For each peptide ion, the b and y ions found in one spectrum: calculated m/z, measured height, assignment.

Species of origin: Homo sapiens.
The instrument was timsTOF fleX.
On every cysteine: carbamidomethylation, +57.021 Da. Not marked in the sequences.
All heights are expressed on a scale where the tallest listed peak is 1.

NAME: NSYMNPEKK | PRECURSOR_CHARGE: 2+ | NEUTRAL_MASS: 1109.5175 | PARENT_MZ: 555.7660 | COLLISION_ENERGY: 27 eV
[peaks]
    365.15 0.371 = b3
    404.25 0.500 = y3
    496.19 0.671 = b4
    501.30 0.700 = y4
    610.23 0.757 = b5
    615.35 0.900 = y5
    746.39 0.743 = y6
    909.45 0.700 = y7
    964.42 1.000 = b8
    996.48 0.614 = y8

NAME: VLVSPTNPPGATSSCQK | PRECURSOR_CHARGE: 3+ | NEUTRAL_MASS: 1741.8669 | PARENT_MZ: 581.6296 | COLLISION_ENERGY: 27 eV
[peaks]
    516.74 0.795 = y10++
    672.81 0.886 = y13++
    710.31 0.591 = y6
    711.40 0.705 = b7
    781.35 0.273 = y7
    838.37 0.568 = y8
    935.43 0.466 = y9
    1032.48 1.000 = y10

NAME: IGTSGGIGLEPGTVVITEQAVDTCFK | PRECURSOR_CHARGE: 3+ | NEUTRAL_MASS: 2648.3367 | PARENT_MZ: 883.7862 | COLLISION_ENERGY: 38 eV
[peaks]
    454.21 0.226 = y3
    484.73 0.271 = y8++
    555.26 0.384 = y4
    586.32 0.233 = b7
    599.77 0.396 = y10++
    643.34 0.384 = b8
    656.32 1.000 = y11++
    670.29 0.358 = y5
    755.38 0.151 = y13++
    756.43 0.195 = b9
    769.35 0.396 = y6
    805.91 0.384 = y14++
    840.39 0.314 = y7
    882.95 0.396 = y16++
    885.47 0.453 = b10
    968.45 0.283 = y8
    982.52 0.195 = b11
    1039.54 0.214 = b12
    1097.49 0.189 = y9
    1140.59 0.189 = b13
    1198.54 0.642 = y10
    1239.66 0.189 = b14
    1311.62 0.113 = y11
    1338.73 0.138 = b15
    1451.81 0.214 = b16

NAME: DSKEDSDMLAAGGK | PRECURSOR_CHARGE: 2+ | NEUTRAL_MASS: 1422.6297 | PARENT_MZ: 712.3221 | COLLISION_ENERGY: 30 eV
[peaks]
    460.20 1.000 = b4
    762.38 0.556 = y8
    849.41 0.444 = y9
    964.44 0.793 = y10
    1092.45 0.476 = b10
    1093.48 0.905 = y11

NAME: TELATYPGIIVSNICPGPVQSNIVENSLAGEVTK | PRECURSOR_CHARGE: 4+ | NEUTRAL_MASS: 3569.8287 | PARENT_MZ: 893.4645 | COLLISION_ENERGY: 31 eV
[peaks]
    344.18 0.288 = b3
    347.23 0.360 = y3
    415.22 0.243 = b4
    516.27 1.000 = b5
    524.27 0.658 = y10++
    533.29 0.585 = y5
    573.80 0.081 = y11++
    604.33 0.207 = y6
    679.33 0.910 = b6
    687.37 0.549 = y13++
    717.41 0.667 = y7
    804.45 0.522 = y8
    833.40 0.225 = b8
    918.49 0.081 = y9
    946.49 0.496 = b9
    970.01 0.342 = y19++
    1047.53 0.721 = y10
    1050.03 0.478 = y20++
    1146.60 0.640 = y11
    1163.59 0.514 = y22++
    1207.10 0.378 = y23++
    1256.64 0.351 = y24++
    1359.72 0.090 = b13
    1472.80 0.099 = b14

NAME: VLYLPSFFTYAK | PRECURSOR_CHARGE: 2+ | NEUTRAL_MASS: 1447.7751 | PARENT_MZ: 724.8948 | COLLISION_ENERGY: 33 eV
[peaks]
    376.22 0.554 = b3
    381.21 0.374 = y3
    482.26 0.331 = y4
    489.31 0.611 = b4
    586.36 0.072 = b5
    629.33 0.331 = y5
    776.40 0.367 = y6
    863.43 0.273 = y7
    960.48 1.000 = y8
    1068.58 0.237 = b9
    1073.57 0.173 = y9
    1236.63 0.360 = y10

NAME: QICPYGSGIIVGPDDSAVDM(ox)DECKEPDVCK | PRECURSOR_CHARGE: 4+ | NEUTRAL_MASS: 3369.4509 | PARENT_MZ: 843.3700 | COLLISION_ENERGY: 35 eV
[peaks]
    307.14 0.231 = y2
    402.18 0.489 = b3
    618.29 0.065 = y5
    662.30 0.301 = b5
    719.32 0.269 = b6
    747.33 0.409 = y6
    806.35 0.301 = b7
    856.35 0.414 = y14++
    863.37 0.290 = b8
    899.87 0.258 = y15++
    976.46 1.000 = b9
    1063.42 0.441 = y18++
    1089.54 0.280 = b10
    1091.93 0.844 = y19++
    1141.47 0.328 = y20++
    1188.61 0.086 = b11
    1198.01 0.231 = y21++

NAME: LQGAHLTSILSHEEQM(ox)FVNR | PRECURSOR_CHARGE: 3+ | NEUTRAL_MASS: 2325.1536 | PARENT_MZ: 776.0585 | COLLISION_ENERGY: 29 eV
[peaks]
    299.17 0.653 = b3
    370.21 0.485 = b4
    461.26 0.525 = b9++
    535.30 0.178 = y4
    561.32 0.940 = b11++
    703.33 0.852 = y11++
    721.40 0.376 = b7
    759.87 1.000 = y12++
    969.97 0.475 = b17++
    978.98 0.525 = y16++
    1014.50 0.733 = y17++
    1034.60 0.178 = b10
    1043.01 0.555 = y18++
    1068.48 0.198 = y8
    1076.53 0.257 = b19++